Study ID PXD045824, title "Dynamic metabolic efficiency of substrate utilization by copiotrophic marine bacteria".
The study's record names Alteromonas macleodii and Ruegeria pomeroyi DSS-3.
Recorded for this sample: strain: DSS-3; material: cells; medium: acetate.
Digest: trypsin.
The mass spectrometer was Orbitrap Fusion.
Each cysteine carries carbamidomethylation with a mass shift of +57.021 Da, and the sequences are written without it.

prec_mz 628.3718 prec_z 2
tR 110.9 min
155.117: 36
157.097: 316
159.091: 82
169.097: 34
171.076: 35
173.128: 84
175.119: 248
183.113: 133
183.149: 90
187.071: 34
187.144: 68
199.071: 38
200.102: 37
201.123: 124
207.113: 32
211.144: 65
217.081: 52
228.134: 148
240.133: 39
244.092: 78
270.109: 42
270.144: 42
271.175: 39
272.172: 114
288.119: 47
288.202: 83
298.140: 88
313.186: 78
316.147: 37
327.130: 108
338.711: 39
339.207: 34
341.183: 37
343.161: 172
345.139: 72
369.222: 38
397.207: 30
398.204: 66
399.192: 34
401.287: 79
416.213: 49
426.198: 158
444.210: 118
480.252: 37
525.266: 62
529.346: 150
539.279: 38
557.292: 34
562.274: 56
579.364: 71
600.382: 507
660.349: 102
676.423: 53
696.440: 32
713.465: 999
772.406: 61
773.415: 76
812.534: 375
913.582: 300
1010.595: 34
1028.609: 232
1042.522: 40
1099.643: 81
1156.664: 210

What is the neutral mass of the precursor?
Applying (m/z − 1.00728) × 2 yields 1254.729 Da.

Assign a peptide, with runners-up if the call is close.
VGADTVLAQIIR, 99%

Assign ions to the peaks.
713.465: y6, 600.382: y5, 812.534: y7, 157.097: b2, 913.582: y8, 175.119: y1, 1028.609: y9, 1156.664: y11, 343.161: b4, 426.198: b5-H2O, 529.346: y4, 228.134: b3, 183.113: int TV-H2O, 201.123: int TV, 444.210: b5, 298.140: int DTV-H2O, 173.128: int TV-CO, 288.202: y2, 1099.643: y10, 401.287: y3, 244.092: int GAD, 313.186: int LAQ, 345.139: int GADT, 525.266: b6-H2O, 217.081: int DT, 416.213: a5, 288.119: int ADT, 270.109: int ADT-H2O, 271.175: y2-NH3, 199.071: int DT-H2O, 316.147: int DTV, 200.102: int AQ, 1010.595: y9-H2O, 187.071: int AD, 696.440: y6-NH3

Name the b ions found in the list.
b2, b3, b4 and b5.

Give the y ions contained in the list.
y1, y2, y3, y4, y5, y6, y7, y8, y9, y10 and y11.

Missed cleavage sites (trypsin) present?
Zero missed sites.

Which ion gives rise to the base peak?
Peak m/z 713.465 -> y6: the last 6 residues (LAQIIR), charge 1+.